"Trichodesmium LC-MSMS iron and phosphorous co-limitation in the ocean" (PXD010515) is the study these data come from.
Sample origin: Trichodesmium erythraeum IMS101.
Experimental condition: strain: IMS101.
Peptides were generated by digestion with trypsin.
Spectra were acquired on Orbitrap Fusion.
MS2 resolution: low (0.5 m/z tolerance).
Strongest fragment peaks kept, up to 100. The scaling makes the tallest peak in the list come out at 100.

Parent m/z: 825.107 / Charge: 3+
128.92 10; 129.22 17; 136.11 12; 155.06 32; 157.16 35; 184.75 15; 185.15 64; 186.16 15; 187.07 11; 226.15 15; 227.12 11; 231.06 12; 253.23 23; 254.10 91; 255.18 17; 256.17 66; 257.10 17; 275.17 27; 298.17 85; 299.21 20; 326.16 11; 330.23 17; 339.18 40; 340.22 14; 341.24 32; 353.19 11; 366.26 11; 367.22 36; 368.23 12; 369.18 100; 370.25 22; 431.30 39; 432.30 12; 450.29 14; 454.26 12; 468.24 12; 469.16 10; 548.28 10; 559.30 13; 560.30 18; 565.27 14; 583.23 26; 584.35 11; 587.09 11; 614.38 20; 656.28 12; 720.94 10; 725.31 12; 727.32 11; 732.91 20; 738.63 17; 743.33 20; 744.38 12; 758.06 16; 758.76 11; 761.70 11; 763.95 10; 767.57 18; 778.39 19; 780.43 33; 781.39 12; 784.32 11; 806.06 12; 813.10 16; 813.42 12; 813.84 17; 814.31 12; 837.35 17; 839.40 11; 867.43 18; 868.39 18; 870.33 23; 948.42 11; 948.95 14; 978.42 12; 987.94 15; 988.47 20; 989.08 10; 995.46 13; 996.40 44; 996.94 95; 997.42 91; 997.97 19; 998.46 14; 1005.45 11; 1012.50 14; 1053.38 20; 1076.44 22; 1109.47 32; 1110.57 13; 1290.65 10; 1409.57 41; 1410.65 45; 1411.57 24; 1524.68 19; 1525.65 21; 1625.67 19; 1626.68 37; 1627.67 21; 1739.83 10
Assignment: IAIALPGVITDGGWNQSGYEGVKK - 0.99
Mods: none | Molecular formula: C112H177N29O34 | Calculated monoisotopic mass: 2472.3013 Da | Matched intensity: 39% | Bonds covered: 14 of 23 | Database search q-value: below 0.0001 | Protein's organism: Trichodesmium erythraeum | Precursor neutral mass: 2472.299 Da | Residues the ladder does not order: I1-A2, P6-I9, G12-W14, G18-Y19, G21-V22
Assignments: 369.18 -> b4+, 996.94 -> y19++, 298.17 -> b3+, 185.15 -> b2+, 1410.65 -> y13+ iso1, 1409.57 -> y13+, 431.30 -> y4+, 157.16 -> a2+, 780.43 -> y7+, 1109.47 -> y10+, 341.24 -> a4+, 275.17 -> y2+, 370.25 -> b4+ iso1, 1525.65 -> y14+ iso1, 1625.67 -> y15+, 1524.68 -> y14+, 560.30 -> y5+, 867.43 -> y8+, 813.84 -> y15++, 1110.57 -> y10+ iso1, 995.46 -> y9+, 432.30 -> y4+ iso1, 454.26 -> a5+, 978.42 -> y9-NH3+, 136.11 -> immonium Y, 781.39 -> y7+ iso1, 948.42 -> y18++ or b19-H2O++, 763.95 -> y22+++